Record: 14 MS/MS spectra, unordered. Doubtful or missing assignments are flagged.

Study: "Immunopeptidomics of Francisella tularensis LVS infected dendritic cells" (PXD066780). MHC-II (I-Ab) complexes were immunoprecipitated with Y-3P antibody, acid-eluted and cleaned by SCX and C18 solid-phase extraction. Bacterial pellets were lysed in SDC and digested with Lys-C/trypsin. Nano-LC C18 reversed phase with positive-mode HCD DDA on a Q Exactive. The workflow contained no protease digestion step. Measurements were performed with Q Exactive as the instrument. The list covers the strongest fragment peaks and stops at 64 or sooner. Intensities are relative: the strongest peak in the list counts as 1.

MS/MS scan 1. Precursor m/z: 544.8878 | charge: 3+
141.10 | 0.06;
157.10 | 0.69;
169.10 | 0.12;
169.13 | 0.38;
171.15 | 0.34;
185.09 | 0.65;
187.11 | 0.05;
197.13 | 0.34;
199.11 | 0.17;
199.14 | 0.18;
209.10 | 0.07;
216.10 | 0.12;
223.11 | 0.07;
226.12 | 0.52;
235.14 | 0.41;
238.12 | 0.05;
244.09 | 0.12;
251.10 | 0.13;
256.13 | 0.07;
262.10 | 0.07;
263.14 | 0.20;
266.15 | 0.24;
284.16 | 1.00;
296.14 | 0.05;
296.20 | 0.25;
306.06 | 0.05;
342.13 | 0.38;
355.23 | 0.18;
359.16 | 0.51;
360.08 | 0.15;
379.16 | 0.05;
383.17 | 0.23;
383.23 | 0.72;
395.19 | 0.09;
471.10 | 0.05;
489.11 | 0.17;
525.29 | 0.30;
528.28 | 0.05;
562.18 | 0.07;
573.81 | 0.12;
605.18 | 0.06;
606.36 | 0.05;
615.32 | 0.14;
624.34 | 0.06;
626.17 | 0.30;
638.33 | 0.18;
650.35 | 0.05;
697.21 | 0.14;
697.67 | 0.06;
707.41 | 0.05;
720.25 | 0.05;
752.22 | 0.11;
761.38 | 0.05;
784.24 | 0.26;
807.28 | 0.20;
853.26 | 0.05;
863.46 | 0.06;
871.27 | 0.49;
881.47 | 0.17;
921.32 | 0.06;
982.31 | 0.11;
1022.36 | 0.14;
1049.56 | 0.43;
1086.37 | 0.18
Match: no confident match

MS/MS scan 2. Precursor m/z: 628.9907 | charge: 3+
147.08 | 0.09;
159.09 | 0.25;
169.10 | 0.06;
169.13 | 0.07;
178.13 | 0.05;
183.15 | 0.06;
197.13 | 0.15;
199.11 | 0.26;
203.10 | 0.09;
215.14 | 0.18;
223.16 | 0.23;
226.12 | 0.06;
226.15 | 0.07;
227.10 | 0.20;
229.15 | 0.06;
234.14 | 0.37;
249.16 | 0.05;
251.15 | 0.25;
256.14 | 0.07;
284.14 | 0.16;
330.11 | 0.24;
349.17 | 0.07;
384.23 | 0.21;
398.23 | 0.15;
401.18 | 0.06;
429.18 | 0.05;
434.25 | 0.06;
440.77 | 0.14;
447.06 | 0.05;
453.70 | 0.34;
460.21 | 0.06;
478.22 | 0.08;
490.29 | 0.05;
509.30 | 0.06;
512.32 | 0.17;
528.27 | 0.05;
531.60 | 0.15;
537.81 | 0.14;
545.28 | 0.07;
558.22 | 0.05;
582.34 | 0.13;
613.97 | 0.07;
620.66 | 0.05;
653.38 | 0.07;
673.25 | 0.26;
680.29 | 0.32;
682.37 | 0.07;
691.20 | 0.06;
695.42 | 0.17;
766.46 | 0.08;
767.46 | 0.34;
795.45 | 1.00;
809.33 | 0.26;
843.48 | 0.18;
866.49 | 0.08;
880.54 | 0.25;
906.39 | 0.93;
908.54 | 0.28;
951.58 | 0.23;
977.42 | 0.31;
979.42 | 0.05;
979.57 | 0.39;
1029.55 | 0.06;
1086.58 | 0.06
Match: unidentified

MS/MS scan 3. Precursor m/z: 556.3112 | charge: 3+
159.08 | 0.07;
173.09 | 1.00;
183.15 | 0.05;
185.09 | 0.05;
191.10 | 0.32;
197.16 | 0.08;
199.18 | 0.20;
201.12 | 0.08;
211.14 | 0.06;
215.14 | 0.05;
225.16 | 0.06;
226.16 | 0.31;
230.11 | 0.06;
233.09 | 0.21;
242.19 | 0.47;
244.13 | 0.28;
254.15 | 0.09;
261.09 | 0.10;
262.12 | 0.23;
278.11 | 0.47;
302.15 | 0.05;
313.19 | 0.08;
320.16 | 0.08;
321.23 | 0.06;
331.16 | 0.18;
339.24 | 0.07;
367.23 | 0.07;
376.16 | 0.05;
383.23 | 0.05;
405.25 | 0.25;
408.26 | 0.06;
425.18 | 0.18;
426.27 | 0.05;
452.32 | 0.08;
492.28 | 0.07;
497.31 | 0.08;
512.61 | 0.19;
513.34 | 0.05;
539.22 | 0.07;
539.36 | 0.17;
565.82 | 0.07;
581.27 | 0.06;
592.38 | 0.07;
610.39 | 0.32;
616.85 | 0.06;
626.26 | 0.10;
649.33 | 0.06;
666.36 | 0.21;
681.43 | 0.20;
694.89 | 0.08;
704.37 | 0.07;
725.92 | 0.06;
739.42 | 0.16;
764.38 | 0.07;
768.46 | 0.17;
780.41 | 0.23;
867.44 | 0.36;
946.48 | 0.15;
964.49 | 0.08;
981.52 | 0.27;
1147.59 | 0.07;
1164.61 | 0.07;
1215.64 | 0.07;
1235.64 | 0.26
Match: AAVAALLLEHYGLAGPT (0.55) or AGALILWLLRGDSGAPG (0.15)
Another sequence also explains some of the peaks.
Fragment assignments under the best match:
* 313.19 = b4+
* 497.31 = b6+
* 610.39 = b7+
* 725.92 = b15++
* 704.37 = y14-H2O++
* 592.38 = b7-H2O+

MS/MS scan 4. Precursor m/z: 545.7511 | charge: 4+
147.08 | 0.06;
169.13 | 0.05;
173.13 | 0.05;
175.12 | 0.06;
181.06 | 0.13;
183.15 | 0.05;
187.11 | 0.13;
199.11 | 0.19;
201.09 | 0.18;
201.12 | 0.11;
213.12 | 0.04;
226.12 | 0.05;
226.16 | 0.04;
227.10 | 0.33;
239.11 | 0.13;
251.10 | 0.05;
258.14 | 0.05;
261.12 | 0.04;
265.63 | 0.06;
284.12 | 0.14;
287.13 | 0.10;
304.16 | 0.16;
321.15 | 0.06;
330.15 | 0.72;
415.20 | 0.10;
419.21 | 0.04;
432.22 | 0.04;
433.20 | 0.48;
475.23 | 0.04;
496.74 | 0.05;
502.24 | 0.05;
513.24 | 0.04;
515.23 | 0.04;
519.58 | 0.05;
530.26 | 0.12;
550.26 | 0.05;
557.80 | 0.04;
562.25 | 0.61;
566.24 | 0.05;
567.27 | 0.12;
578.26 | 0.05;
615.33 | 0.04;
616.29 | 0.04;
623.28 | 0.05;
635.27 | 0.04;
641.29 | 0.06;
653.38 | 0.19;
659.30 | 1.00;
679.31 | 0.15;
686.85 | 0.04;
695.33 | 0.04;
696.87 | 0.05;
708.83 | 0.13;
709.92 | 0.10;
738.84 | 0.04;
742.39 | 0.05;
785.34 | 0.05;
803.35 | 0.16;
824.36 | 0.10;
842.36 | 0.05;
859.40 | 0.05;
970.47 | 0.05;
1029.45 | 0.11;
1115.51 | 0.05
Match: EDITHTYKYPEGSPEERE (0.90)
Precursor mass error: +2.2 ppm | From protein: Protein-glutamine gamma-glutamyltransferase 2 (Tgm2, P21981)
Fragment assignments:
* 304.16 = y2+
* 433.20 = y3+
* 562.25 = y4+
* 659.30 = y5+
* 330.15 = y5++
* 803.35 = y7+
* 1029.45 = y9+
* 515.23 = y9++
* 287.13 = y2-NH3+
* 415.20 = y3-H2O+
* 641.29 = y5-H2O+
* 321.15 = y5-H2O++
* 785.34 = y7-H2O+
* 578.26 = b5-H2O+
* 679.31 = b6-H2O+
* 842.36 = b7-H2O+
* 970.47 = b8-H2O+
* 567.27 = b9-H2O++
* 616.29 = b10-NH3++
* 708.83 = b12-H2O++
* 199.11 = internal PE-CO
* 227.10 = internal PE
* 239.11 = internal TH
* 261.12 = internal YP
* 284.12 = internal PEG

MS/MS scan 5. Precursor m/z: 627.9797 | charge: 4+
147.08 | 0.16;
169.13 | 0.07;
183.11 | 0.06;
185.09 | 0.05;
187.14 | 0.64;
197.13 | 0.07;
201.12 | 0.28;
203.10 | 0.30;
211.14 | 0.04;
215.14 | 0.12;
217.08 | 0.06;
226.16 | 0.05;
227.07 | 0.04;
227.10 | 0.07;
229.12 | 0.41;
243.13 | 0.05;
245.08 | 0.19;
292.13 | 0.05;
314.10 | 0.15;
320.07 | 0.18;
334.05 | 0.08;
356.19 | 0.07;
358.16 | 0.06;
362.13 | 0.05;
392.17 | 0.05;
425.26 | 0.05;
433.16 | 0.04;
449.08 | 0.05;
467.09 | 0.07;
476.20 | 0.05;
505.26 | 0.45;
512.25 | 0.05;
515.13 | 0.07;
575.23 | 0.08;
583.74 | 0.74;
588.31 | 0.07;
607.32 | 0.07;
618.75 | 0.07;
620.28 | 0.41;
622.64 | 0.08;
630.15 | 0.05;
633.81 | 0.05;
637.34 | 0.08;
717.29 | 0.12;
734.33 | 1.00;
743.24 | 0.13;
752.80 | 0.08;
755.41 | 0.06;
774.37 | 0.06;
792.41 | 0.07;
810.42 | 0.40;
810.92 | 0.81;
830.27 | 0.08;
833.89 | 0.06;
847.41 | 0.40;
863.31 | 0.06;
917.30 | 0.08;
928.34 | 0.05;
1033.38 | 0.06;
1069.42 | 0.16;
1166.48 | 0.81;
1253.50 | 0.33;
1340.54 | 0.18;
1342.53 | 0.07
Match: no reliable match

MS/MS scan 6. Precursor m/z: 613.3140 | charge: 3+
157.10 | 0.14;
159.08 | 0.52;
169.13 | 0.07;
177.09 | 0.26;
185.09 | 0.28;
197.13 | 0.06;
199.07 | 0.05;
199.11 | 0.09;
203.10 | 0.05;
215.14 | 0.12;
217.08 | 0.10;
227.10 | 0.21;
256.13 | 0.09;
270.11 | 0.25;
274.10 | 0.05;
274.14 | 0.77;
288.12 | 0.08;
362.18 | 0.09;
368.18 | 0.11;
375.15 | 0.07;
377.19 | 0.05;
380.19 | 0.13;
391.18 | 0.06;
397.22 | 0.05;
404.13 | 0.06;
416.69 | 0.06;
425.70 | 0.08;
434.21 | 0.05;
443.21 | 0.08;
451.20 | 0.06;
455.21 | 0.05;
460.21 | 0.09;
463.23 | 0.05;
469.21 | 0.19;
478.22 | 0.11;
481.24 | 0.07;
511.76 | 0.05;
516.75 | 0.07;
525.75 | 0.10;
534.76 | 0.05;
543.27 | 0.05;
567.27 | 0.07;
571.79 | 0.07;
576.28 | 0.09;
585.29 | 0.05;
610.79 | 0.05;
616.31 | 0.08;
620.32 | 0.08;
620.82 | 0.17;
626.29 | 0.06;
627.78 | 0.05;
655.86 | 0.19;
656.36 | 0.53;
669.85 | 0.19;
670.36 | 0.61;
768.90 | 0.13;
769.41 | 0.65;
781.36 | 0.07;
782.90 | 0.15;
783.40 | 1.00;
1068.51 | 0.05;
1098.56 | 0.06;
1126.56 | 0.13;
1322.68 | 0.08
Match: unassigned

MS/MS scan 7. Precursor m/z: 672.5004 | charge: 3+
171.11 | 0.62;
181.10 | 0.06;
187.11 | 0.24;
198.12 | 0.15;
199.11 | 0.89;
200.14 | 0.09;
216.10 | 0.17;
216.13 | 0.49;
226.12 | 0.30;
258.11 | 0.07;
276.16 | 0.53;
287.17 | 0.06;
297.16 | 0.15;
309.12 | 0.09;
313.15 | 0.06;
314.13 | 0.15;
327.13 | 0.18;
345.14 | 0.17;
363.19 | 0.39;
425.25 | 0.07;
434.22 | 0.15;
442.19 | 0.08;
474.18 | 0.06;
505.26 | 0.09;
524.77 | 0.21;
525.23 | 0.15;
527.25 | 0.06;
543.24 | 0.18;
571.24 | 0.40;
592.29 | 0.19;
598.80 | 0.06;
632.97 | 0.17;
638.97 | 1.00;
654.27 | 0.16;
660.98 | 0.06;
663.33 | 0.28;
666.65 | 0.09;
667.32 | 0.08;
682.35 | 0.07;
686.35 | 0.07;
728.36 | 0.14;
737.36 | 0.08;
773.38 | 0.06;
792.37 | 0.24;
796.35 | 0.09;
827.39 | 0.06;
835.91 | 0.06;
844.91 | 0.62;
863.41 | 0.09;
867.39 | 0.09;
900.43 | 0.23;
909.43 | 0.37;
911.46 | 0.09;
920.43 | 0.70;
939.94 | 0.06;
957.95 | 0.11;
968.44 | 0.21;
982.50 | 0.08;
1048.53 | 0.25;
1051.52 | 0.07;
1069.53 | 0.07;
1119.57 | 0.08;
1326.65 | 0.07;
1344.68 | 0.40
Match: no reliable match

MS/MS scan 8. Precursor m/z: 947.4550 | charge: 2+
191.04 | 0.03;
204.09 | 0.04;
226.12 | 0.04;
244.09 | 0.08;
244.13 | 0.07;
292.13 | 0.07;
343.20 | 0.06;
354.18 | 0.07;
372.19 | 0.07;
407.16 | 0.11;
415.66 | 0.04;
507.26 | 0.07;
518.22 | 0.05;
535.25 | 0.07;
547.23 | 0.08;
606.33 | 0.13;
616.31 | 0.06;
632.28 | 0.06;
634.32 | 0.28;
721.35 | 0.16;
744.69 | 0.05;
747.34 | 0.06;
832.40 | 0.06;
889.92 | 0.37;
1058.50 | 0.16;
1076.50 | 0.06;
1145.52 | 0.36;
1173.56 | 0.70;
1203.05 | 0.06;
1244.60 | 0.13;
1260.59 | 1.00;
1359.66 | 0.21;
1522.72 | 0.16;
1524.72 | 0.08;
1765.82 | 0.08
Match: unassigned

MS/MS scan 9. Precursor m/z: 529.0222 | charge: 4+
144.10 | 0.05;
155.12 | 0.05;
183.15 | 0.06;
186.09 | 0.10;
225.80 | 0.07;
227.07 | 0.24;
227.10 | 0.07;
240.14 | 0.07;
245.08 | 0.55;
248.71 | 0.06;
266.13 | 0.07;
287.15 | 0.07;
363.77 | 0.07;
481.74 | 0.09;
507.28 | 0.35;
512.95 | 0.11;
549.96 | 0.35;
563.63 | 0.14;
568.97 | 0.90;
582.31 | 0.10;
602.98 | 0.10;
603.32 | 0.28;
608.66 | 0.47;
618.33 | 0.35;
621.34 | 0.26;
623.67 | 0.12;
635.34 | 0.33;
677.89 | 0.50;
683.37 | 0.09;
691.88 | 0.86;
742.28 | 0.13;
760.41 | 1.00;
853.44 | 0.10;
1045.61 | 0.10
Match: no confident match

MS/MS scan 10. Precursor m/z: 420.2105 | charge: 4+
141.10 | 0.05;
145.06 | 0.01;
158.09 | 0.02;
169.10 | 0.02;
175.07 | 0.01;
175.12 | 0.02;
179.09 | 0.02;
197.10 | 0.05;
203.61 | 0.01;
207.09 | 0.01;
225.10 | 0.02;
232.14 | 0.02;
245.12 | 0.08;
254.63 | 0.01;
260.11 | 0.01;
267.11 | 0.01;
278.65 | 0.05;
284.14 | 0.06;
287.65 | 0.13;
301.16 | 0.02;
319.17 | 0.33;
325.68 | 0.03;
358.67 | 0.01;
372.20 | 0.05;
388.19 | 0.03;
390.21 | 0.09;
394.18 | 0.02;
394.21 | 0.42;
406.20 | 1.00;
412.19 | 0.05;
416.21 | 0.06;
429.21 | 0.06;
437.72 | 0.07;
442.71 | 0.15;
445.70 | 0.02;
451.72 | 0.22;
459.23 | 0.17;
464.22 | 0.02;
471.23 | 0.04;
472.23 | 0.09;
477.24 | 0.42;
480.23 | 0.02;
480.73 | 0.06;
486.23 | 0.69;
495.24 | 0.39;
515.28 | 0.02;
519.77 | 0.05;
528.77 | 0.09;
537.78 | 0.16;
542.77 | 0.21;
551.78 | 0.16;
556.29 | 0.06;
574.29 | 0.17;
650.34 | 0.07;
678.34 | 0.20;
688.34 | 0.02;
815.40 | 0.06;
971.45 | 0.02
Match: no reliable match

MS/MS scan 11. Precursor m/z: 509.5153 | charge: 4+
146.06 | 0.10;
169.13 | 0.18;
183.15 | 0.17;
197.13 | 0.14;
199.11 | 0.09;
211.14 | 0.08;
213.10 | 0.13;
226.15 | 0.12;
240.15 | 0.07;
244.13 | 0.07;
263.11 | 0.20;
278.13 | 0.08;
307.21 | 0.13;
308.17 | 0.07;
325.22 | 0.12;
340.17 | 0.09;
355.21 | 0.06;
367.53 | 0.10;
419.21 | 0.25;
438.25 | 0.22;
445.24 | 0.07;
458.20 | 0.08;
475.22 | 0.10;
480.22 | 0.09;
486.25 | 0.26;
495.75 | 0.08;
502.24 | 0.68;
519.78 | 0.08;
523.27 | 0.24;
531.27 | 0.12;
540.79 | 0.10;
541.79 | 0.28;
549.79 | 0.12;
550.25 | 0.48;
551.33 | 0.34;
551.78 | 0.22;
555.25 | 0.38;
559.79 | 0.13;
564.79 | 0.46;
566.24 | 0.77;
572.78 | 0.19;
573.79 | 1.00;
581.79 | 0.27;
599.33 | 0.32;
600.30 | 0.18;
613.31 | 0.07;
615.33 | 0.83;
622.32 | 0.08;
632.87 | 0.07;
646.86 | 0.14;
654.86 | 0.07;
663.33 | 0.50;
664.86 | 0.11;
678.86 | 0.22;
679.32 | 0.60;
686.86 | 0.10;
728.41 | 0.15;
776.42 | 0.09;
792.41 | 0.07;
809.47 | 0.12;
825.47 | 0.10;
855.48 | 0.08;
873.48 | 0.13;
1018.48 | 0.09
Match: unassigned

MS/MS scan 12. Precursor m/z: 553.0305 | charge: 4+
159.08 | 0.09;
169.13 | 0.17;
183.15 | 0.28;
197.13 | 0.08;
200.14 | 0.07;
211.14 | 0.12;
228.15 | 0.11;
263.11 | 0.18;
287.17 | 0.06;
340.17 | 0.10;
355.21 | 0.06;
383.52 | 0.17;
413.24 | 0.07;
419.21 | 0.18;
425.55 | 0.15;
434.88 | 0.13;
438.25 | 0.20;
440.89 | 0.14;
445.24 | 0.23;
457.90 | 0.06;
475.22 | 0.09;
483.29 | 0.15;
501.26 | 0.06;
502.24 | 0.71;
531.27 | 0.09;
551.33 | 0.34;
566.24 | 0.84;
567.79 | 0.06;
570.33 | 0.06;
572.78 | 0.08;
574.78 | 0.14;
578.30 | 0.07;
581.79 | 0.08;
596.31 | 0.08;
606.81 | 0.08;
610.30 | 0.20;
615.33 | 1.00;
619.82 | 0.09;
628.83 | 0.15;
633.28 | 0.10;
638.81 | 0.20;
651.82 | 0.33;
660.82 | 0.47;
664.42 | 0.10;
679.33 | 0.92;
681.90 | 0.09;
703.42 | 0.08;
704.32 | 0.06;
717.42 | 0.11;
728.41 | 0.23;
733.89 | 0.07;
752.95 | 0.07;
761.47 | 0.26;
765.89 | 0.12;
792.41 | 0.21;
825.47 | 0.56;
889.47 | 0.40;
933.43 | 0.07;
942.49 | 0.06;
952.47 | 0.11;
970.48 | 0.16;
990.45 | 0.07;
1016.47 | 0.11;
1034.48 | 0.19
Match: no confident match

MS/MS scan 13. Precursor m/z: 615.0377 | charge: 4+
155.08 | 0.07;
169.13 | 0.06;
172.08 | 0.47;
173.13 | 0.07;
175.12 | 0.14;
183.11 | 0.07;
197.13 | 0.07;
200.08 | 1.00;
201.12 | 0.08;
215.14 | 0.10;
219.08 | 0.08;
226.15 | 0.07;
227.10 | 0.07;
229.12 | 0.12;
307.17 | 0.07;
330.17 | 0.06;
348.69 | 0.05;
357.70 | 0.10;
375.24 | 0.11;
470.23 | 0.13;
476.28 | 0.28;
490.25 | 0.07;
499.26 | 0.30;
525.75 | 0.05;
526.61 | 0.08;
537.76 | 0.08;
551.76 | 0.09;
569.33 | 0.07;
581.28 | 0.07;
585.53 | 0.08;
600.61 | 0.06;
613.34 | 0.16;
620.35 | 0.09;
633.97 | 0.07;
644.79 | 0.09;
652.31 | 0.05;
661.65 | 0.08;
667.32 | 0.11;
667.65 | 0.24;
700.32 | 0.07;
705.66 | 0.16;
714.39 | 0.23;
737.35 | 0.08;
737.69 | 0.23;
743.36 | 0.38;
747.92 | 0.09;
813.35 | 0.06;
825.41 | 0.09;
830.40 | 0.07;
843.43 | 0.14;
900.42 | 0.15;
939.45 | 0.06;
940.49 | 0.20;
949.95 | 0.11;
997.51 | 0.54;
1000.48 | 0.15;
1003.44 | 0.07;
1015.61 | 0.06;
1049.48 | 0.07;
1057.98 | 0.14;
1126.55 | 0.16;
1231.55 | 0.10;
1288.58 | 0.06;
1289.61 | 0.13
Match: unidentified

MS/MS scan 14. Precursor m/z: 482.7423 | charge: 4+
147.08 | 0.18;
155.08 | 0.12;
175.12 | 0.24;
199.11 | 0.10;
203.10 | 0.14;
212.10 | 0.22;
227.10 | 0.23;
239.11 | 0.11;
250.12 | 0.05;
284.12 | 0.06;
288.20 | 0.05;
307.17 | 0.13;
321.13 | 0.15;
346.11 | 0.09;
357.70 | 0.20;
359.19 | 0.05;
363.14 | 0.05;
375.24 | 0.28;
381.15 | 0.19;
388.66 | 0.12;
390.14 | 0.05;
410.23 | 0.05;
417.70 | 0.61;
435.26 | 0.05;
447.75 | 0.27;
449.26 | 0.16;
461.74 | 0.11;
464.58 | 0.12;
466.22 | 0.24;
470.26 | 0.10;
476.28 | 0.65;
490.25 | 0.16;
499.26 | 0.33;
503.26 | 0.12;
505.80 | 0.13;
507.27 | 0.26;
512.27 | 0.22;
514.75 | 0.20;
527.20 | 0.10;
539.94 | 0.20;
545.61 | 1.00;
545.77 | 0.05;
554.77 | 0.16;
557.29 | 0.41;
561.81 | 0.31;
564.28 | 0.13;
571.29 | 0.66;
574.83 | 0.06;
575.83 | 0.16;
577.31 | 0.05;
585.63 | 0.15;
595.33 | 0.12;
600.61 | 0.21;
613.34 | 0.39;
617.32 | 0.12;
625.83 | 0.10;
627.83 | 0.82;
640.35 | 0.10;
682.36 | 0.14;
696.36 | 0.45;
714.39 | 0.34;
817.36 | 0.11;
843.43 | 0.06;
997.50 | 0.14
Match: unknown